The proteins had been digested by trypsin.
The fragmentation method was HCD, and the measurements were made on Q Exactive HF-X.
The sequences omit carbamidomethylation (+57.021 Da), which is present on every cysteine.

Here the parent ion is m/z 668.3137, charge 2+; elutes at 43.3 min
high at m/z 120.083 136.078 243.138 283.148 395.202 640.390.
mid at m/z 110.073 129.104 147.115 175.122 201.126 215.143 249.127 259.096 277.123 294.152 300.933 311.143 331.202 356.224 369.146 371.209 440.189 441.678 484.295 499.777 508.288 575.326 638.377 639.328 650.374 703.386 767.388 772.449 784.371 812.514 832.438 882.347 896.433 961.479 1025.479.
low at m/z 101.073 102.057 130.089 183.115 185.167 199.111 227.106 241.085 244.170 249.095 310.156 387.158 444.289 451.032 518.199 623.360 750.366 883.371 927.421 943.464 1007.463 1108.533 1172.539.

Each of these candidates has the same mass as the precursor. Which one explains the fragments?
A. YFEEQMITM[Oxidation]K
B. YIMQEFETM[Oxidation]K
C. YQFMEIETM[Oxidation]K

A, YFEEQMITM[Oxidation]K. Matched ions (b and y): 11 for A, 4 for B and 4 for C.

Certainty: very high
Matched peaks: 101.07: imm Q, 102.06: imm E, 120.08: imm F, 129.10: y1-H2O, 130.09: y1-NH3, 136.08: imm Y, 147.12: y1, 215.14: internal IT, 241.09: internal EE-H2O, 249.10: internal TM[Oxidation], 259.10: internal EE, 277.12: y2-NH3, 283.15: a2, 294.15: y2, 311.14: b2, 331.20: y3-CH4SO, 369.15: internal EEQ-H2O, 387.16: internal EEQ, 395.20: y3, 440.19: b3, 444.29: y4-CH4SO, 508.29: y4, 518.20: internal EEQM, 575.33: y5-CH4SO, 639.33: y5, 703.39: y6-CH4SO, 750.37: y6-NH3, 767.39: y6, 832.44: y7-CH4SO, 896.43: y7, 961.48: y8-CH4SO, 1007.46: y8-H2O, 1025.48: y8, 1172.54: y9